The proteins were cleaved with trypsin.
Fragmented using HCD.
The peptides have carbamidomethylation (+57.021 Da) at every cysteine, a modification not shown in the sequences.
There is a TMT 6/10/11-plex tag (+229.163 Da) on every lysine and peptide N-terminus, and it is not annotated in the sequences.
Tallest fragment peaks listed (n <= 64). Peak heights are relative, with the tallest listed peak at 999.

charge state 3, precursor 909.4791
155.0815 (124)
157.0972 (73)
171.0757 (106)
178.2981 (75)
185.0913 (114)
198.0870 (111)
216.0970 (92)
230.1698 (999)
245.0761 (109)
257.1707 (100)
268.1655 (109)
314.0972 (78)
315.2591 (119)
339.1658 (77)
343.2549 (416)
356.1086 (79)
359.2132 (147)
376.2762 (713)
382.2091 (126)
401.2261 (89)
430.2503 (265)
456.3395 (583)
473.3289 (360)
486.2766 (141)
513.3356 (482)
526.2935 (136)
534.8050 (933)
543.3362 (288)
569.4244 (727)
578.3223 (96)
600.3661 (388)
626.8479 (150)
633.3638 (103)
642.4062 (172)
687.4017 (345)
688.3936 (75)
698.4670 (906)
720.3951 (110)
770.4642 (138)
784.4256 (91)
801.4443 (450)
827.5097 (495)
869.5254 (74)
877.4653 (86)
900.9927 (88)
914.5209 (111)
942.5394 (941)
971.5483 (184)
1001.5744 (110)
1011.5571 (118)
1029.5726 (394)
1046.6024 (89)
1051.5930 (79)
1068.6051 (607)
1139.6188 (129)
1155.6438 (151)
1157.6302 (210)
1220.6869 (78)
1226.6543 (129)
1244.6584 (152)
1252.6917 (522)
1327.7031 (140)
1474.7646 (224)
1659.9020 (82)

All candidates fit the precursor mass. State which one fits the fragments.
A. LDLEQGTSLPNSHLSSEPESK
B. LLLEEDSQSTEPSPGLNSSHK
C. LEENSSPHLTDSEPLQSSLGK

Answer: B
Ion matches (b and y): 2 for A, 26 for B and 2 for C.

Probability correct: 99%
Labelled peaks: 155.08 = internal PG, 157.10 = internal PS-CO, 185.09 = internal PS, 198.09 = internal SQ-H2O, 216.10 = internal SQ, 230.17 = tag ion, 245.08 = internal ED, 257.17 = y2^2+, 268.17 = internal PGL, 315.26 = a1, 339.17 = internal PSPG, 343.25 = b1, 376.28 = y1, 382.21 = internal PGLN, 401.23 = y5^2+, 456.34 = b2, 486.28 = y7^2+, 513.34 = y2, 526.29 = y8-NH3^2+, 534.81 = y8^2+, 569.42 = b3, 578.32 = y9^2+, 600.37 = y3, 626.85 = y10^2+, 687.40 = y4, 698.47 = b4, 784.43 = y5-NH3, 801.44 = y5, 827.51 = b5, 914.52 = y6, 942.54 = b6, 971.55 = y7, 1001.57 = a7, 1011.56 = b7-H2O, 1029.57 = b7, 1068.61 = y8, 1139.62 = b8-H2O, 1155.64 = y9, 1157.63 = b8, 1226.65 = b9-H2O, 1244.66 = b9, 1252.69 = y10, 1327.70 = b10-H2O, 1474.76 = b11